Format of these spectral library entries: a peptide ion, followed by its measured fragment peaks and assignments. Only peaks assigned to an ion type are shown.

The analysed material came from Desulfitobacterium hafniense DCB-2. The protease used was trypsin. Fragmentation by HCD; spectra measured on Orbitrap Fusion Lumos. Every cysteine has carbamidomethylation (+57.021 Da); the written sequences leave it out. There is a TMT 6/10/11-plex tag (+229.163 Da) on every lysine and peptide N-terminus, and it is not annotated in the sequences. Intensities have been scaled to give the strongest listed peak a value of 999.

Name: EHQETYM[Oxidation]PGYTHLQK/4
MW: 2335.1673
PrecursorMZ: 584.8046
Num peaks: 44
101.072 146 immonium Q
110.072 486 immonium H
136.077 444 immonium Y
155.083 145 PG internal
223.158 70 HL-CO internal
230.173 412 whole tag
239.117 115 TH internal
248.643 129 b2++
251.153 85 HL internal
312.673 499 b3++
318.149 110 PGY internal
331.222 109 a1
359.217 475 b1
368.682 98 b4-NH3++
376.281 470 y1
377.195 428 b4++
377.747 230 y4++
418.714 575 b5-H2O++
427.719 296 b5++
428.272 105 y5++
468.283 248 a2
486.330 70 y2-H2O
487.314 182 y2-NH3
496.278 999 b2
500.247 62 b6-H2O++
504.341 942 y2
509.252 66 b6++
538.315 119 y7++
556.258 140 PGYTH internal
577.837 69 y8-H2O++
582.771 69 b7++
586.842 537 y8++
617.426 808 y3
624.338 195 b3
669.343 92 PGYTHL internal
725.388 54 a4
753.382 170 b4
754.487 319 y4
836.420 90 b5-H2O
854.431 108 b5
855.536 168 y5
1017.496 58 b6
1075.623 59 y7
1172.676 112 y8
P(correct): 0.99

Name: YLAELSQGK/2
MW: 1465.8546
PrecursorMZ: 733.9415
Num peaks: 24
136.077 131 immonium Y
230.172 999 whole tag
314.174 34 LAE internal
365.242 198 a1
376.279 152 y1
393.237 424 b1
433.301 319 y2
478.327 83 a2
506.323 277 b2
544.335 34 y3-NH3
561.361 96 y3
577.360 236 b3
648.393 230 y4
678.409 86 a4
706.404 407 b4
761.479 149 y5
791.493 39 a5
819.489 147 b5
890.522 96 y6
906.521 90 b6
961.560 195 y7
1034.581 46 b7
1074.644 119 y8
1091.603 34 b8
P(correct): 0.99

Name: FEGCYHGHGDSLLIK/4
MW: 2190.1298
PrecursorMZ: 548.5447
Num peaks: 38
110.072 159 immonium H
133.044 18 immonium C(cam)
136.077 63 immonium Y
167.095 49 HG-CO internal
195.090 105 HG internal
230.173 163 whole tag
245.187 20 y2++
252.112 22 GHG internal
310.118 48 HGD internal
359.254 20 y1-NH3
367.140 63 GHGD internal
376.281 999 y1
377.244 44 b1
397.151 29 HGDS internal
406.522 32 b8+++
463.872 137 b10+++
489.366 935 y2
492.883 63 b11+++
506.288 79 b2
512.238 58 b6++
540.749 88 b7++
563.310 64 b3
602.452 258 y3
609.279 136 b8++
637.791 99 b9++
686.299 54 b10-H2O++
695.304 388 b10++
695.347 60 a4
723.342 159 b4
729.815 451 b11-H2O++
738.821 215 b11++
786.358 99 b12-H2O++
795.364 30 b12++
858.412 88 a5
886.407 168 b5
995.472 69 a6
1023.467 148 b6
1080.489 128 b7
P(correct): 0.99

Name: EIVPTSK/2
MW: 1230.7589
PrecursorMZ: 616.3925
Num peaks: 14
230.172 992 whole tag
331.221 190 a1
359.216 684 b1
376.280 256 y1
444.307 189 a2
463.313 169 y2
472.302 646 b2
543.376 114 a3
564.361 79 y3
571.371 447 b3
643.404 47 y4-H2O
661.415 999 y4
760.484 195 y5
873.568 83 y6
P(correct): 0.99

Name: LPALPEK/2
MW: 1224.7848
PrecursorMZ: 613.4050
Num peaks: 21
141.104 48 PA-CO internal
169.099 143 PA internal
227.105 15 PE internal
230.173 999 whole tag
282.184 62 PAL internal
315.263 415 a1
343.258 467 b1
376.280 228 y1
379.238 11 PALP internal
440.312 38 b2
483.355 42 a3
505.325 53 y2
511.350 157 b3
584.368 17 y3-H2O
596.441 58 a4
602.378 842 y3
624.436 131 b4
715.464 137 y4
786.502 58 y5
865.545 14 y6-H2O
883.555 484 y6
P(correct): 0.99